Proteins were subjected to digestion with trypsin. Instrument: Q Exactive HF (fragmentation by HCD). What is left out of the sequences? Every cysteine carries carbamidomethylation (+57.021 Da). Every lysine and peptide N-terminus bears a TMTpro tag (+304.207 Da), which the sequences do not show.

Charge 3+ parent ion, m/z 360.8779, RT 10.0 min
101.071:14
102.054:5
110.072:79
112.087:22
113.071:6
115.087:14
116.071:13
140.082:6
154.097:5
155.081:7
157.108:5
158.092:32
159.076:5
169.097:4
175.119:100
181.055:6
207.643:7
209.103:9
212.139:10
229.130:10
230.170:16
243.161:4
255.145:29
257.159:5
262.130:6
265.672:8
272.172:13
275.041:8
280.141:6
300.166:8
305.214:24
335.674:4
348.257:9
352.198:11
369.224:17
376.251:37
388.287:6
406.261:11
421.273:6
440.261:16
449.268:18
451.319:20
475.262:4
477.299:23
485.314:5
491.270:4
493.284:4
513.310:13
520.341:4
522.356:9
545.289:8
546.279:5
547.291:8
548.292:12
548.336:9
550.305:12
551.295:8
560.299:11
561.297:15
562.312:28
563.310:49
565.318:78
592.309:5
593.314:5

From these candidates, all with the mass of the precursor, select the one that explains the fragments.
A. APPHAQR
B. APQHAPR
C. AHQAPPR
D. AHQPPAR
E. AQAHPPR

(C)
Matched b and y ions by option: 2 for A, 3 for B, 7 for C, 5 for D and 4 for E.

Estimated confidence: 99%
Labelled peaks: {"y1": 175.119, "imm. H": 110.072, "b1": 376.251, "y1-NH3": 158.092, "y2-NH3": 255.145, "tag ion": 305.214, "imm. R-NH3": 112.087, "y3": 369.224, "y4": 440.261, "imm. Q": 101.071, "b2": 513.310, "y2": 272.172, "y3-NH3": 352.198, "a1": 348.257, "y5-NH3": 551.295, "b2++": 257.159, "a2": 485.314, "y1-H2O": 157.108}